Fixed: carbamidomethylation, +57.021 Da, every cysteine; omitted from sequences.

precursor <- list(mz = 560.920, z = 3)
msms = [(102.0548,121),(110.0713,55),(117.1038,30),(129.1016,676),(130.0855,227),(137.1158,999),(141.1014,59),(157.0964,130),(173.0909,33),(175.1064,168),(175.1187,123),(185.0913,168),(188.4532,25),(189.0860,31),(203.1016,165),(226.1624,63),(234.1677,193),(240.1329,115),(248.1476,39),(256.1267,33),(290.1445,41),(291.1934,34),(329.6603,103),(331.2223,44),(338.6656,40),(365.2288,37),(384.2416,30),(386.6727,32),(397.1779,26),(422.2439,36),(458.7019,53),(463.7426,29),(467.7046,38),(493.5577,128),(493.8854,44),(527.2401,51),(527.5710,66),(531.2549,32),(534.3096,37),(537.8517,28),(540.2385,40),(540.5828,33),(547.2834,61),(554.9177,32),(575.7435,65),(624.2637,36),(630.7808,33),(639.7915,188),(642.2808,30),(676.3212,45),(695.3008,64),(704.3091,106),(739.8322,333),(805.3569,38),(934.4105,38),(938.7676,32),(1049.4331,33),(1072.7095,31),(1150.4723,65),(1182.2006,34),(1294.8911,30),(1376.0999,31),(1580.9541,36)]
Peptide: TTAEKTDEEEKEDR
Est. probability: 0.99
Chemical formula: C66H109N19O32 | Calculated mass: 1679.7486 Da | Matched intensity: 41% | Bond coverage: 12 of 13 | Species: Homo sapiens | Observed mass: 1679.738 Da
Fragment matches: 175.1187 = y1 | 290.1445 = y2 | 547.2834 = y4 | 676.3212 = y5 | 338.6656 = y5++ | 805.3569 = y6 | 934.4105 = y7 | 467.7046 = y7++ | 1049.4331 = y8 | 1150.4723 = y9 | 575.7435 = y9++ | 639.7915 = y10++ | 704.3091 = y11++ | 739.8322 = y12++ | 493.5577 = y12+++ | 527.2401 = y13+++ | 203.1016 = b2 | 329.6603 = y5-H2O++ | 458.7019 = y7-H2O++ | 630.7808 = y10-H2O++ | 695.3008 = y11-H2O++ | 185.0913 = b2-H2O | 256.1267 = b3-H2O | 175.1064 = a2 | 554.9177 = p-H2O+++ | 102.0548 = imm(E) | 527.5710 = y13+++ isotope

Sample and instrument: Species of origin: Homo sapiens. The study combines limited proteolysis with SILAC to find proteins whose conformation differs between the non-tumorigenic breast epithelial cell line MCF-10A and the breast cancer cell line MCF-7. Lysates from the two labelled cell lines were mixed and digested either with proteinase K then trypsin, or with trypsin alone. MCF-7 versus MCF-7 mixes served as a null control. Experimental condition: material: cell lysate; method: SILAC, Q Exactive; silac pair: MCF-10A vs MCF-7. Precursor fragmentation: HCD.